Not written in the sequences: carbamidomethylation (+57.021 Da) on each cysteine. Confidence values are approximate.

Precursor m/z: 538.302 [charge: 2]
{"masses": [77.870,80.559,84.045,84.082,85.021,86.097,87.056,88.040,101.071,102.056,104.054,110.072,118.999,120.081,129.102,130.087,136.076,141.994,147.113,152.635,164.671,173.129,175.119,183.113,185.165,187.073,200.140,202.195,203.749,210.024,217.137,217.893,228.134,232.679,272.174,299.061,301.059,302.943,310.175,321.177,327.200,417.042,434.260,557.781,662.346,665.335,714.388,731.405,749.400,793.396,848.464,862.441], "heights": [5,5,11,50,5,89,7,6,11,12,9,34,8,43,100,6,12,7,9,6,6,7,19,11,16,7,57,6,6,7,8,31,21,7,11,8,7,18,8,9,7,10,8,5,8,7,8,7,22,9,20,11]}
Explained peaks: y1 +K (147.113); y3 +SS (321.177); y4 +I (434.260); y7 +SLD (749.400); y8 +V (848.464); b2 +NL (228.134); b3 +V (327.200); y1-H2O (129.102); y1-NH3 (130.087); y7-H2O (731.405); b3-NH3 (310.175); a1 (87.056); a2 (200.140); immonium K-NH3 (84.082); immonium L/I (86.097); immonium D (88.040)
Potential peptides:
* NLVSLDISSK - 0.99
Mods: none | Chemical formula: C46H82N12O17 | Calculated monoisotopic mass: 1074.5921 Da | Cleavages seen: 5 of 9 | Stretches of unproven order: N1-L2, S4-D6

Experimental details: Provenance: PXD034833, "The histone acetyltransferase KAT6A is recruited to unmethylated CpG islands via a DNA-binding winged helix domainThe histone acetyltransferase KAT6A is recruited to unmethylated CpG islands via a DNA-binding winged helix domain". The biological source of the sample is Homo sapiens. Digestion: trypsin. Instrument: Q Exactive HF (fragmentation by HCD).